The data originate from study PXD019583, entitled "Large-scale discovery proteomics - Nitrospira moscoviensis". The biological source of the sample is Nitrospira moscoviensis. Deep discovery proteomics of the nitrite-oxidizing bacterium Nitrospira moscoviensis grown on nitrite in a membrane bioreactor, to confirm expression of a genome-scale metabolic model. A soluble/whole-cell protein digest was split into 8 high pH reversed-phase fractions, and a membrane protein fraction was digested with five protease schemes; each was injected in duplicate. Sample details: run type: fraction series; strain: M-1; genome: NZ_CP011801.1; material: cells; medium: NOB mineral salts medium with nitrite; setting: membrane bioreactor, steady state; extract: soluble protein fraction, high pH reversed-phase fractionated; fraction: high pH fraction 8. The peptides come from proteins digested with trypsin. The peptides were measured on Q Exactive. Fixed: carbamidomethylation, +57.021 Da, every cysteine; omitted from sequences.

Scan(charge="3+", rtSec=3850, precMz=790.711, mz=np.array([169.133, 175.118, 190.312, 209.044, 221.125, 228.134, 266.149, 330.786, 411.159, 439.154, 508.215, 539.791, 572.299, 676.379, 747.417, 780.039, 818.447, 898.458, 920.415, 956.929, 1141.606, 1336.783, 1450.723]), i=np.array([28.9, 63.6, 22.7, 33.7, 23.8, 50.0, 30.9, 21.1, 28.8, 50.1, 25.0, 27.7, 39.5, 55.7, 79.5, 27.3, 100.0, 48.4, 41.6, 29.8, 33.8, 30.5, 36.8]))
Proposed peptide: DGEHPGDLVYFQGHAAPGIYAR
Chance of being right: 90%
Elemental formula: C107H152N30O32; Explained intensity: 49%; Bond coverage: 6 of 21; Protein match: Pyruvate dehydrogenase E1 component (pdhA, A0A0K2GIK6); Observed mass: 2369.111 Da; Stretches of unproven order: D1-H4, P5-V9, Y10-H14, P17-A21
Peak labels: 175.118 y1; 411.159 a4; 439.154 b4; 676.379 y6; 747.417 y7; 818.447 y8; 920.415 b9; 1450.723 y13